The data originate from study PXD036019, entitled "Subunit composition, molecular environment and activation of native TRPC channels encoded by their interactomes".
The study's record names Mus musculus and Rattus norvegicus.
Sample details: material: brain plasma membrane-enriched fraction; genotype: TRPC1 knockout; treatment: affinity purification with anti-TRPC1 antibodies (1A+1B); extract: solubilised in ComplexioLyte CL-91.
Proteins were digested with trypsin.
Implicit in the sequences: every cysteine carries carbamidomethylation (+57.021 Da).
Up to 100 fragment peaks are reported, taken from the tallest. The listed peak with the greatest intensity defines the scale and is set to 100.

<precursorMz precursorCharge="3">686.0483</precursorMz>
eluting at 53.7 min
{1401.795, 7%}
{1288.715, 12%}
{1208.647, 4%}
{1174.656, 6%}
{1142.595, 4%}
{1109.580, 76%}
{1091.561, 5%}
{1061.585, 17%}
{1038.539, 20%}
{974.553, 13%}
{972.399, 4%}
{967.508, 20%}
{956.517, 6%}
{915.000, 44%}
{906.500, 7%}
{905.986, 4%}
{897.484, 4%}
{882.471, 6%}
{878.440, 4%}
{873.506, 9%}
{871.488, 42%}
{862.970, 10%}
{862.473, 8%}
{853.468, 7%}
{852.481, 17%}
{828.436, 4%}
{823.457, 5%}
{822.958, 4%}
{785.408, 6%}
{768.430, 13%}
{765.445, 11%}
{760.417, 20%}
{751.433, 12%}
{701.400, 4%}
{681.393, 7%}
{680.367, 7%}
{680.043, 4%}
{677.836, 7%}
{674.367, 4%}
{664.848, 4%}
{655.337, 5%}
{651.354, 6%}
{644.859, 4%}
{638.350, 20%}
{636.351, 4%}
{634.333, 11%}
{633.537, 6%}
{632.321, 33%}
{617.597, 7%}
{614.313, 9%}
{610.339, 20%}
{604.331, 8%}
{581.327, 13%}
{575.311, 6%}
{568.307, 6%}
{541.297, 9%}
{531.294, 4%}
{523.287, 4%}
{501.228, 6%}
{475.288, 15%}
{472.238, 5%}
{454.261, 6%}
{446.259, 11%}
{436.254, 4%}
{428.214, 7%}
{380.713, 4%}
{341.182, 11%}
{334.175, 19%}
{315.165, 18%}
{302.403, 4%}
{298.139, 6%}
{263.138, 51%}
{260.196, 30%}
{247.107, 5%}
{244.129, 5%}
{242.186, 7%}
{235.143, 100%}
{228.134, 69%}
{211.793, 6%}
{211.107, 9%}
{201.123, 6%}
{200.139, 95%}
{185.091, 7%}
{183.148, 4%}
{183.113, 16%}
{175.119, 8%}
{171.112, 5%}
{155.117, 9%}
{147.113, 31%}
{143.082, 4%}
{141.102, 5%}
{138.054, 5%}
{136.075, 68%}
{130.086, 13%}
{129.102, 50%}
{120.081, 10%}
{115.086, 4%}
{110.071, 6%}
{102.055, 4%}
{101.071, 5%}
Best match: NLSPDKINLSTLKGEGELK
Confidence: 0.99
Mass error: +0.9 ppm
Share of listed intensity explained: 55%
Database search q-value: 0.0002
Neutral mass: 2055.123 Da
Order taken from the database: N1-L2, G16-E17
Peak annotations:
y1+ 147.113
y2+ 260.196
y4+ 446.259
y5+ 575.311
y6+ 632.321
y7+ 760.417
y7++ 380.713
y8+ 873.506
y9+ 974.553
y10+ 1061.585
y10++ 531.294
y11+ 1174.656
y12+ 1288.715
y12++ 644.859
y13+ 1401.795
y13++ 701.400
y14++ 765.445
y15++ 822.958
y16++ 871.488
y16+++ 581.327
y17++ 915.000
y17+++ 610.339
b2+ 228.134
b3+ 315.165
b6+ 655.337
b7+ 768.430
b8+ 882.471
y1-H2O+ 129.102
y1-NH3+ 130.086
y2-H2O+ 242.186
y6-H2O+ 614.313
y12-NH3++ 636.351
y16-H2O++ 862.473
y16-NH3++ 862.970
y17-H2O++ 905.986
y17-NH3++ 906.500
b2-NH3+ 211.107
b3-NH3+ 298.139
a2+ 200.139
precursor-H2O+++ 680.043
precursor-NH3+++ 680.367
int LS-H2O 183.113
int SP 185.091
int LS 201.123
int DK 244.129
int PDK 341.182
int SPDK 428.214
int PDKI 454.261
int PDKIN 568.307
int PDKINL 681.393
immonium E 102.055
y15++ isotope 823.457
Further peaks fit a co-eluting peptide: YVAADTLYSQIK, charge 2, m/z 686.36; its peaks: b2+ 263.138, b3+ 334.175, y4+ 475.288, y5+ 638.350, y6+ 751.433, y7+ 852.481, y8+ 967.508, y9+ 1038.539, y10+ 1109.580, y11+ 1208.647